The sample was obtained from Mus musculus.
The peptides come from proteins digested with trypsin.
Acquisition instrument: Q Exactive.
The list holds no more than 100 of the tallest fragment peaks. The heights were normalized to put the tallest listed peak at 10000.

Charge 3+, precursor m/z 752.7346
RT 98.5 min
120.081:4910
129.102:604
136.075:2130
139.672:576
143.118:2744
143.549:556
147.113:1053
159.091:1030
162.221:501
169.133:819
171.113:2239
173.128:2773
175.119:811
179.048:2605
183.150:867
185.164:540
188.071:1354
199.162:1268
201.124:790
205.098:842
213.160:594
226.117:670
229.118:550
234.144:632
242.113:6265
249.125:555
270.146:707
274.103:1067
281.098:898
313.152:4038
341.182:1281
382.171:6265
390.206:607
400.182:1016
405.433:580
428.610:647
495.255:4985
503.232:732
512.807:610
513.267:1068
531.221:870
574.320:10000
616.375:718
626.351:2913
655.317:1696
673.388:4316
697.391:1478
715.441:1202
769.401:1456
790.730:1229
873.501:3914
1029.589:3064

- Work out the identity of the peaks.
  [(147.11, "y1"), (234.14, "y2"), (574.32, "y6"), (673.39, "y7"), (873.50, "y9"), (1029.59, "y11"), (242.11, "b2"), (313.15, "b3"), (400.18, "b4"), (513.27, "b5"), (626.35, "b6"), (697.39, "b7"), (129.10, "y1-H2O"), (382.17, "b4-H2O"), (495.26, "b5-H2O"), (143.12, "int. GL-CO"), (171.11, "int. GL"), (173.13, "int. SL-CO"), (185.16, "int. LV-CO"), (201.12, "int. SL"), (213.16, "int. LV"), (270.15, "int. PTA"), (341.18, "int. PTAA")]

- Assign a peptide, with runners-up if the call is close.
  (ac)-AQASLLAC(cam)EGLAGVSLVPTAASK
Reliability: confident

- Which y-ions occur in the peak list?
  y1, y2, y6, y7, y9 and y11.